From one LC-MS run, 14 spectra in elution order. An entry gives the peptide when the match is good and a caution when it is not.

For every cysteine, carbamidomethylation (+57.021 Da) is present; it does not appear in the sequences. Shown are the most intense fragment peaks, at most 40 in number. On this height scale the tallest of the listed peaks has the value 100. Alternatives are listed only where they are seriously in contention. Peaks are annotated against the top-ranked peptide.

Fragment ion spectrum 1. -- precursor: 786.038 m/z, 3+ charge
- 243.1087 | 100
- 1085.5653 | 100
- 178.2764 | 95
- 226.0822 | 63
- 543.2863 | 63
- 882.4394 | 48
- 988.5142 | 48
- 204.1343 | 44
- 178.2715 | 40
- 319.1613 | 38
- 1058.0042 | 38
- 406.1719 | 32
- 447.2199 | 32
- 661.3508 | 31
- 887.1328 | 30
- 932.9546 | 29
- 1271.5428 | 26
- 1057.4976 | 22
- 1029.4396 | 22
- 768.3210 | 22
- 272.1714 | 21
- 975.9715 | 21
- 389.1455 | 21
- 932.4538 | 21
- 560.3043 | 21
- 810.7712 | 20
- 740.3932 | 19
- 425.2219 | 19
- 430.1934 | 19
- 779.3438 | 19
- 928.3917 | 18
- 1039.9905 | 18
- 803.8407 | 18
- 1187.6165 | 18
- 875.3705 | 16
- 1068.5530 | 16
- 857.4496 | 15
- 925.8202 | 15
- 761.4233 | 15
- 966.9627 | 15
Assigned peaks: y2 +GK (204.1343); y3 +N[Deamidated] (319.1613); y4 +Q (447.2199); y5 +I (560.3043); y6 +T (661.3508); y9 +PMV (988.5142); y10 +P (1085.5653); y10++ (543.2863); y17++ (932.4538); y18++ +S (975.9715); y19++ +Y (1057.4976); b2 +NQ (243.1087); b3 +Y (406.1719); b8 (928.3917); b11 +NQT (1271.5428); y4-NH3 (430.1934); y18-H2O++ (966.9627); b2-NH3 (226.0822); b3-NH3 (389.1455); int. PPMV (425.2219); y17++ isotope (932.9546); y19++ isotope (1058.0042)
Best candidate: NQYSPNSHNQTPPMVTIQN[Deamidated]GK [99%]
PTMs: deamidation on N19
Intensity explained: 64%

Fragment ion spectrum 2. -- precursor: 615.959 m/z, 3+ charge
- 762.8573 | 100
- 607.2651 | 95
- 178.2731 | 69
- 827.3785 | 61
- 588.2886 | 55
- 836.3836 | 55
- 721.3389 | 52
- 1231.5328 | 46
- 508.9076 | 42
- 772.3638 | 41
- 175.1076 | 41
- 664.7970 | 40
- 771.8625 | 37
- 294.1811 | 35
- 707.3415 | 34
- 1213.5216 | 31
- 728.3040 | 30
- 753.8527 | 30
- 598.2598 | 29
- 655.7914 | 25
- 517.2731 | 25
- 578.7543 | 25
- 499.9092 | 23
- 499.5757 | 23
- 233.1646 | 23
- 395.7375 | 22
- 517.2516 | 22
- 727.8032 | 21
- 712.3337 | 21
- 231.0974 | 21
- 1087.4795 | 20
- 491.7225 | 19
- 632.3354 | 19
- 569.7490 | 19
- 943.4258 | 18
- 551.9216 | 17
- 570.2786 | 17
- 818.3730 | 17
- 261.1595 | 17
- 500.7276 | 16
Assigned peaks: y2 +VG (175.1076); b4 (517.2516); b5 +A (588.2886); b8 +PEE (943.4258); b9++ +G (500.7276); b10 +S (1087.4795); b12 +SG (1231.5328); b13++ +P (664.7970); b14++ +L (721.3389); b15++ +T (771.8625); b16++ +E (836.3836); b5-H2O (570.2786); b9-H2O++ (491.7225); b11-H2O++ (578.7543); b12-H2O (1213.5216); b12-H2O++ (607.2651); b13-H2O++ (655.7914); b14-H2O++ (712.3337); b15-H2O++ (762.8573); b16-H2O++ (827.3785); int. TE (231.0974); b15++ isotope (772.3638)
Best candidate: EHLHAPEEGSSGPLTEVG [99%]
PTMs: none
Intensity explained: 63%
Cleavage: one end was not made by the enzyme

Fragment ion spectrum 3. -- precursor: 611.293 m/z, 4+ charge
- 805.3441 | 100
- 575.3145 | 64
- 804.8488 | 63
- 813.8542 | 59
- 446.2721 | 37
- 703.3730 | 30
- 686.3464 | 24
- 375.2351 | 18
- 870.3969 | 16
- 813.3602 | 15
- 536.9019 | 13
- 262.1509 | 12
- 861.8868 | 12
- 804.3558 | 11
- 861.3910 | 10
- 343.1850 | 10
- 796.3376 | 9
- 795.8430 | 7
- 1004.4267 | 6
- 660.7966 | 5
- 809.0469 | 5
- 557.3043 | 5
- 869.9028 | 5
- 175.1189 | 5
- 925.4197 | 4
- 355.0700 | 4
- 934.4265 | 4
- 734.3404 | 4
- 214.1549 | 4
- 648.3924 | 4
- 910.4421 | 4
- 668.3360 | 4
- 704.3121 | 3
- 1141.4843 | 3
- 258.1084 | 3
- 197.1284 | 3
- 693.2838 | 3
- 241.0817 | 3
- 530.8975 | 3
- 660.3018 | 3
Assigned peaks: y1 +R (175.1189); y2 +S (262.1509); y3 +L (375.2351); y4 +A (446.2721); y5 +E (575.3145); y6 +Q (703.3730); y16++ (910.4421); y19+++ +N[Deamidated]EH (734.3404); b14++ (813.8542); b15++ +I (870.3969); b16++ +Q (934.4265); y5-H2O (557.3043); y6-NH3 (686.3464); y6-H2O++ (343.1850); b6-NH3 (693.2838); b11-H2O++ (660.3018); b11-NH3++ (660.7966); b12-NH3++ (704.3121); b14-H2O++ (804.8488); b14-NH3++ (805.3441); b15-H2O++ (861.3910); b15-NH3++ (861.8868); b16-H2O++ (925.4197); a2 (214.1549); int. QE (258.1084)
Best candidate: QIN[Deamidated]EHSQDRVESSDIQEALSR [50%]; or Q[Deamidated]INEHSQDRVESSDIQEALSR [35%]

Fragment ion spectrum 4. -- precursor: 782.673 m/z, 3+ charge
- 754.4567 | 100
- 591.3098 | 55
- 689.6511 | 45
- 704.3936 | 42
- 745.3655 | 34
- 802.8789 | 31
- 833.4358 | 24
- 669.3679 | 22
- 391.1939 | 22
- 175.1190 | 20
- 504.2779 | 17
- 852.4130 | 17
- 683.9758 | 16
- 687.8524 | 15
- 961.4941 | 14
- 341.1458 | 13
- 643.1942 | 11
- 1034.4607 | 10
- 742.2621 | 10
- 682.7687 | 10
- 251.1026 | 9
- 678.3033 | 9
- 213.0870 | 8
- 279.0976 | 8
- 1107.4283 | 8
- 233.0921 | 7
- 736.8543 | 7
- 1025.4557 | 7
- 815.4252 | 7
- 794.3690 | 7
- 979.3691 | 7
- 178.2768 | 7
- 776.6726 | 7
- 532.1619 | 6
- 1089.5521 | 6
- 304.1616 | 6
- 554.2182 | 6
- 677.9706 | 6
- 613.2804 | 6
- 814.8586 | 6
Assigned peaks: none made
Best candidate: no confident match

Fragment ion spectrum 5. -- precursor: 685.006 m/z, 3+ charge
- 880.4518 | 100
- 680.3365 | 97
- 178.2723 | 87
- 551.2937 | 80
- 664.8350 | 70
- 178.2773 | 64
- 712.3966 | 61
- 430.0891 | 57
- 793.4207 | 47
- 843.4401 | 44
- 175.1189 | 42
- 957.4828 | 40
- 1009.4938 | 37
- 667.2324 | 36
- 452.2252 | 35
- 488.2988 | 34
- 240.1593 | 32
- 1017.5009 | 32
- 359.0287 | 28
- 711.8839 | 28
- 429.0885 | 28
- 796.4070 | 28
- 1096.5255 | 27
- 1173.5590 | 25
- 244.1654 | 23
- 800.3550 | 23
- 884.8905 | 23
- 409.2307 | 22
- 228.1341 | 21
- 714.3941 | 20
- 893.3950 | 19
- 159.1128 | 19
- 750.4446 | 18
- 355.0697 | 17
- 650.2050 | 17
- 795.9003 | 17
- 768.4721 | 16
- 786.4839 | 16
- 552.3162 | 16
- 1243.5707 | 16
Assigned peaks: y1 +R (175.1189); y3 +NY (452.2252); y4 +V (551.2937); y5 +E (680.3365); y6 +L (793.4207); y7 +S (880.4518); y8 +E (1009.4938); y9 +S (1096.5255); b6 (712.3966); b7 +M (843.4401); b8 +N (957.4828); b10 +SE (1173.5590); b11-NH3 (1243.5707)
Best candidate: [Acetyl]-IRTLGEMNSESLEVNYR [70%]

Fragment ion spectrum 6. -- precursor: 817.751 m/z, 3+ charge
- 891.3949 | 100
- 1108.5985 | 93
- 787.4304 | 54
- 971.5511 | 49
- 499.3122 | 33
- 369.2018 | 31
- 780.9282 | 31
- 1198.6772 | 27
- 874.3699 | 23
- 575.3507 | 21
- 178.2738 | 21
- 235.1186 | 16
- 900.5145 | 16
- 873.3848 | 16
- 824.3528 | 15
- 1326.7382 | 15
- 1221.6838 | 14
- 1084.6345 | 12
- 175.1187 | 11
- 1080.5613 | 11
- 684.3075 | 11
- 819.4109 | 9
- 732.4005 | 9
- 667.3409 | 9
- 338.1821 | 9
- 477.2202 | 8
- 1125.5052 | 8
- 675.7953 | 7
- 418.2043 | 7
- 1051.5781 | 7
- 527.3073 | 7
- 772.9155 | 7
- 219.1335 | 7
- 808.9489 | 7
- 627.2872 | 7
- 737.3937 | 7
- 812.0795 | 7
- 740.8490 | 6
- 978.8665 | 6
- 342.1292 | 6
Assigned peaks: y1 +R (175.1187); y5 (575.3507); y7 +PD (787.4304); y8 +L (900.5145); y9 +A (971.5511); y10 +I (1084.6345); y11 +N (1198.6772); y12 +Q (1326.7382); y13++ +H (732.4005); y14++ +P (780.9282); y19++ (1080.5613); b7 (891.3949); b9 +PH (1125.5052); b10++ +Q (627.2872); b11++ +N (684.3075); b12++ +I (740.8490); b7-H2O (873.3848); b7-NH3 (874.3699); b11-NH3++ (675.7953); precursor-NH3+++ (812.0795); int. PH (235.1186); int. PHQN (477.2202)
Best candidate: QYDVNRDPHQNIALPDSLLSR [99%]
PTMs: none
Intensity explained: 61%
Cleavage: one end was not made by the enzyme

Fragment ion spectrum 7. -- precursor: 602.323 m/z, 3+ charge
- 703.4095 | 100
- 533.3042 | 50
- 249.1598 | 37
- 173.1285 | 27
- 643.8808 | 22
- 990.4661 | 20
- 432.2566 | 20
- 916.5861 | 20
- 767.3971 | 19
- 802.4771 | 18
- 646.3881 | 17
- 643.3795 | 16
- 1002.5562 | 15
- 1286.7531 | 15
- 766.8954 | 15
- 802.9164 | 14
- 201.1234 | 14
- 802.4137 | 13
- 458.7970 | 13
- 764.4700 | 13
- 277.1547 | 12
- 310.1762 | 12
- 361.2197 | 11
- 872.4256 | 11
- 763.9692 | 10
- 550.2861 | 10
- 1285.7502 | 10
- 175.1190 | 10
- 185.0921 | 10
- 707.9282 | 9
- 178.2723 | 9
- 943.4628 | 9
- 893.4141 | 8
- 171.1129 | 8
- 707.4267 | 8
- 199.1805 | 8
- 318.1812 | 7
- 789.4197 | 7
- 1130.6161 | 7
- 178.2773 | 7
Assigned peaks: none made
Best candidate: unknown

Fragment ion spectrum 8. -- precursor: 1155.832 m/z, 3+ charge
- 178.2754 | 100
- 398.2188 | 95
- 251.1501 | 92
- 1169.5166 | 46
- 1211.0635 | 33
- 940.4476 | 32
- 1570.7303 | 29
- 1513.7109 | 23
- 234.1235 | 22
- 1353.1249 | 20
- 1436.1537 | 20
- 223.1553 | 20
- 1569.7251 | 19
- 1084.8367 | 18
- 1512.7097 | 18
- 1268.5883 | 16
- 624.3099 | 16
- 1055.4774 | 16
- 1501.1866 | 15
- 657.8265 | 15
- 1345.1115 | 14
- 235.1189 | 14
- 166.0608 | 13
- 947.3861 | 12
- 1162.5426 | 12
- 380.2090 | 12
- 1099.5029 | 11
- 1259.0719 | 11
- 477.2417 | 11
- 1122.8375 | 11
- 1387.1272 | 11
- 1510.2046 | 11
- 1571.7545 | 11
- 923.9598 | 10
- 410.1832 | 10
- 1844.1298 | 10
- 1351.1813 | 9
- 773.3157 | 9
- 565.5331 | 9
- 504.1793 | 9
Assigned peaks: y4 (477.2417); y5 +F (624.3099); y8 +STQ (940.4476); y9 +D (1055.4774); y10 +N (1169.5166); y11 +V (1268.5883); y13 +PF (1512.7097); y14 +G (1569.7251); b2 +LH (251.1501); b3 +F (398.2188); b3-H2O (380.2090); a2 (223.1553); int. PH (235.1189); y13 isotope (1513.7109); y14 isotope (1570.7303)
Best candidate: LHFPSSS[Phospho]QPHVS[Phospho]NSQTGPFVNDSTQFSSQR picked at isotope +2 [15%]; or LHFPSS[Phospho]SQPHVS[Phospho]NSQTGPFVNDSTQFSSQR picked at isotope +2 [10%]; or LHFPSS[Phospho]S[Phospho]QPHVSNSQTGPFVNDSTQFSSQR picked at isotope +2 [10%]; or LHFPSSS[Phospho]QPHVSNS[Phospho]QTGPFVNDSTQFSSQR picked at isotope +2 [10%]

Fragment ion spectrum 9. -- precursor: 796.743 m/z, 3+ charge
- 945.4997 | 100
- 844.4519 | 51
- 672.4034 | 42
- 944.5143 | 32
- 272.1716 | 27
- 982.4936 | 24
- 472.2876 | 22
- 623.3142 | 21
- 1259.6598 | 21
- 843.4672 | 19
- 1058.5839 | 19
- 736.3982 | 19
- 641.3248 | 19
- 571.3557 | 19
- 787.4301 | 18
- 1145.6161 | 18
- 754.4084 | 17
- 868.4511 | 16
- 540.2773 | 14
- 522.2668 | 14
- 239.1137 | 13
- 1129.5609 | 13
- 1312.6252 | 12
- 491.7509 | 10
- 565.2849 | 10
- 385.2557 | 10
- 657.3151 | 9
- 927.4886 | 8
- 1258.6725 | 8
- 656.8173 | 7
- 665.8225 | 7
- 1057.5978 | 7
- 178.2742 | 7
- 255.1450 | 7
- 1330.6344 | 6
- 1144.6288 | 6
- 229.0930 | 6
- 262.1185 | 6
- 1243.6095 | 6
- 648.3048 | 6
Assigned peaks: y2 +PR (272.1716); y3 +L (385.2557); y4 +S (472.2876); y5 +V (571.3557); y6 +T (672.4034); y7 +N[Deamidated] (787.4301); y8 +G (844.4519); y9 +T (945.4997); y10 +I (1058.5839); y11 +S (1145.6161); y12 +N (1259.6598); b2 +HT (239.1137); b5 +TSI (540.2773); b6 +T (641.3248); b7 +I (754.4084); b8 +N (868.4511); b9 +N (982.4936); b9++ (491.7509); b10 +F (1129.5609); b10++ (565.2849); b11 +N (1243.6095); b12 +S (1330.6344); b12++ (665.8225); y2-NH3 (255.1450); y9-H2O (927.4886); b5-H2O (522.2668); b6-H2O (623.3142); b7-H2O (736.3982); b12-H2O (1312.6252); b12-H2O++ (656.8173); b12-NH3++ (657.3151); int. NN (229.0930); int. NF (262.1185)
Best candidate: HTTSITINNFNSITGN[Deamidated]TVSLPR [99%]
PTMs: deamidation on N16
Intensity explained: 88%

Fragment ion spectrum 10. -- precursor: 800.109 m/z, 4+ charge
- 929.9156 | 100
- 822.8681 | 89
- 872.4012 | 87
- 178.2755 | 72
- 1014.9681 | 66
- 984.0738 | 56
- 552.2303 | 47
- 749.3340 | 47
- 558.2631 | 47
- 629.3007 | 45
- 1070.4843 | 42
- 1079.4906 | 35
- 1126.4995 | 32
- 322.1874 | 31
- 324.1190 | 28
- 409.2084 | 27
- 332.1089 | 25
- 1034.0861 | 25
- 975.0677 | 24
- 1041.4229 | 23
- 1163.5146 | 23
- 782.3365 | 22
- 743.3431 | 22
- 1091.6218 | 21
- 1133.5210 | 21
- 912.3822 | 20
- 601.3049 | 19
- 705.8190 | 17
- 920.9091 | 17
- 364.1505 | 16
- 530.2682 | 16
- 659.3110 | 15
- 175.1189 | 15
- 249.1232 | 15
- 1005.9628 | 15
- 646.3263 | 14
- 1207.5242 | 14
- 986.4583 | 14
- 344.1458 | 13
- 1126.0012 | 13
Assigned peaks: y1 +R (175.1189); y2 +F (322.1874); y10++ (705.8190); y11++ +S (749.3340); y12++ +F (822.8681); y14++ +DV (929.9156); y15++ +L (986.4583); y16++ +G (1014.9681); y17++ +E[Dehydrated] (1070.4843); y19++ +GE (1163.5146); b5 (558.2631); b6 +A (629.3007); b7 +N (743.3431); y9-NH3 (1207.5242); y14-H2O++ (920.9091); y16-H2O++ (1005.9628); y18-H2O++ (1126.0012); y18-NH3++ (1126.4995); b9-NH3 (912.3822); b10-NH3 (1041.4229); a5 (530.2682); a6 (601.3049)
Best candidate: REGNTANEGEE[Dehydrated]GLDVFSWTEEEEREFR [65%]; or REGNTANEGE[Dehydrated]EGLDVFSWTEEEEREFR [10%]; or REGNTANEGEEGLD[Dehydrated]VFSWTEEEEREFR [5%]

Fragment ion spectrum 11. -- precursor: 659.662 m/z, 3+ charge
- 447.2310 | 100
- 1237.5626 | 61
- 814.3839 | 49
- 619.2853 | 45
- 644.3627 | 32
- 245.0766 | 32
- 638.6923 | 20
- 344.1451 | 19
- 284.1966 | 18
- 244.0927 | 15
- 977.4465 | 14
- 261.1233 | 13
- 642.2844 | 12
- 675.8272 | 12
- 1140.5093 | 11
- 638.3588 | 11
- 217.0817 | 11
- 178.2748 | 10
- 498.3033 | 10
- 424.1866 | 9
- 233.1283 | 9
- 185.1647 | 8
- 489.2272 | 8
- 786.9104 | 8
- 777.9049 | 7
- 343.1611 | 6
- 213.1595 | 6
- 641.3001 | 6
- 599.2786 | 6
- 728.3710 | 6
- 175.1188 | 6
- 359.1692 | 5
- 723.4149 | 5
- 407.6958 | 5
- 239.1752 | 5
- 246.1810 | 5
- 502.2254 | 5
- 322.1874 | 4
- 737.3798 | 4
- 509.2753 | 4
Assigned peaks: y1 +R (175.1188); y2 +F (322.1874); y5++ +HEE (359.1692); y6 +P (814.3839); y6++ (407.6958); y7 +Y (977.4465); y7++ (489.2272); y8 +Y (1140.5093); y9 +P (1237.5626); y9++ (619.2853); y10++ +L (675.8272); b2 +DQ[Deamidated] (245.0766); b3 +V (344.1451); a2 (217.0817); int. VI-CO (185.1647); int. VI (213.1595); int. PY-CO (233.1283); int. PY (261.1233); int. VIA (284.1966); int. PYY (424.1866)
Best candidate: DQ[Deamidated]VIAVLPYYPHEEFR [95%]
PTMs: deamidation on Q2
Intensity explained: 55%

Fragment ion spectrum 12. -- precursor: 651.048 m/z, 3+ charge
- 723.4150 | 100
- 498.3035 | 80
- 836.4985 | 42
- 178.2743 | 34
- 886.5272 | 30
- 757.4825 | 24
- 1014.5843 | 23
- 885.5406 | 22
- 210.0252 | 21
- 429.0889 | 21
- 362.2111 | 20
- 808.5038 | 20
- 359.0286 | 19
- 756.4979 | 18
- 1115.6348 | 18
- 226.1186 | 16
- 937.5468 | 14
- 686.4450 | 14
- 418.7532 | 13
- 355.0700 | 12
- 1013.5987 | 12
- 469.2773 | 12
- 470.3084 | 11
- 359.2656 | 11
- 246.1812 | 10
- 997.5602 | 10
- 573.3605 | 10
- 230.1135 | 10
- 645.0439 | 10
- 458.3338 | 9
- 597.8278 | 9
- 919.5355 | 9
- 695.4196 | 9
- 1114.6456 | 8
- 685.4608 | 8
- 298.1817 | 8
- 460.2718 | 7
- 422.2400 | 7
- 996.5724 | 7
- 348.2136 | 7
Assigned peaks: y2 +VK (246.1812); y3 +I (359.2656); y4 +V (458.3338); y5 +N[Deamidated] (573.3605); y6 +I (686.4450); y7 +A (757.4825); y8 +E (886.5272); y9 +Q (1014.5843); y10 +T (1115.6348); b4 (498.3035); b5++ +P (298.1817); b6 +Q (723.4150); b6++ (362.2111); b7 +L (836.4985); b7++ (418.7532); b8 +T (937.5468); b8++ (469.2773); b10++ +QE (597.8278); y9-H2O (996.5724); y9-NH3 (997.5602); b8-H2O (919.5355); b8-H2O++ (460.2718); a4 (470.3084); a6 (695.4196); a7 (808.5038); precursor-H2O+++ (645.0439); int. PQ (226.1186); int. TQ (230.1135)
Best candidate: ERVIPQLTQEAIN[Deamidated]VIVK [98%]
PTMs: deamidation on N13
Intensity explained: 75%

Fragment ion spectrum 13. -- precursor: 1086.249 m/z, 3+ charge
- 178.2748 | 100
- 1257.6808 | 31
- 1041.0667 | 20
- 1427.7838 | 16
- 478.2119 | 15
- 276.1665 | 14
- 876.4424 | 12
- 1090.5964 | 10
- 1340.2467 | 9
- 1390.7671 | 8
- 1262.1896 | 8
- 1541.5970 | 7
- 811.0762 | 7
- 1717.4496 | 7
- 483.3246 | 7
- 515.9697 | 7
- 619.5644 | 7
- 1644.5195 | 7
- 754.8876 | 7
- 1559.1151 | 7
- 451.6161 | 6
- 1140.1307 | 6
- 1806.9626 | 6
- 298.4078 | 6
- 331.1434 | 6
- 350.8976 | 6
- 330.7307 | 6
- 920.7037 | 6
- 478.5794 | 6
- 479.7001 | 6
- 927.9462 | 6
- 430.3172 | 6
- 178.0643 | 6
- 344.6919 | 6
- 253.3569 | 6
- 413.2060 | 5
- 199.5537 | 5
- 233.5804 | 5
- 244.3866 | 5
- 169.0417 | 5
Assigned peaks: y2 +TR (276.1665); y8 (876.4424); y12 (1257.6808); y14 +GL (1427.7838); y20++ (1041.0667); y21++ +V (1090.5964); y22++ +V (1140.1307); b2 +CK[Acetyl] (331.1434); b3 +F (478.2119); int. PDVT (413.2060)
Best candidate: CK[Acetyl]FTGVEIVVPDVTQLGLPGVKPSSTLDTR picked at isotope +1 [85%]
PTMs: acetylation on K2
Intensity explained: 32%

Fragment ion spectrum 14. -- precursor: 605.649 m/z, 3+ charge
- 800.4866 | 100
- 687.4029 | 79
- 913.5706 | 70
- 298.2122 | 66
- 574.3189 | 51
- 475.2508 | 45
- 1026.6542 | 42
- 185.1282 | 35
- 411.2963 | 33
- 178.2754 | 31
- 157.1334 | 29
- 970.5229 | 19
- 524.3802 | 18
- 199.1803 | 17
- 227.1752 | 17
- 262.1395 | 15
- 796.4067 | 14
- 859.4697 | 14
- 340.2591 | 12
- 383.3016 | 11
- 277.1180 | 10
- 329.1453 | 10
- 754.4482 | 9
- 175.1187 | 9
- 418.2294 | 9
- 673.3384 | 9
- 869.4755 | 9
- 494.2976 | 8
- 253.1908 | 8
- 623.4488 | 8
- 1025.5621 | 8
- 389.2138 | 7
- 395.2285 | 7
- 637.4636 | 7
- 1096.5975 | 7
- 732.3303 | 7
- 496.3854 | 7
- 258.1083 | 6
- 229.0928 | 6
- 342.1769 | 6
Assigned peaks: y3 +TFK (395.2285); y4 +V (494.2976); y6 +FL (754.4482); y7 +D (869.4755); y8 +T (970.5229); b2 +NN (229.0928); b3 +L (342.1769); b6 +FNE (732.3303)
Best candidate: NNLFNEITDFLVTFK [90%]
PTMs: none
Intensity explained: 8%
Cleavage: one end was not made by the enzyme

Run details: The sample was taken from Saccharomyces cerevisiae. Recorded for this sample: run type: fraction series; material: purified MCM2-7 double hexamer-Sld3/Sld7 protein complex; treatment: BS3 crosslinking; dose: 5 mM BS3; extract: tryptic peptides, size exclusion enriched crosslinked peptides; fraction: SEC fraction 9. Enzymatic digestion was performed using trypsin. These spectra were measured on Orbitrap Fusion Lumos.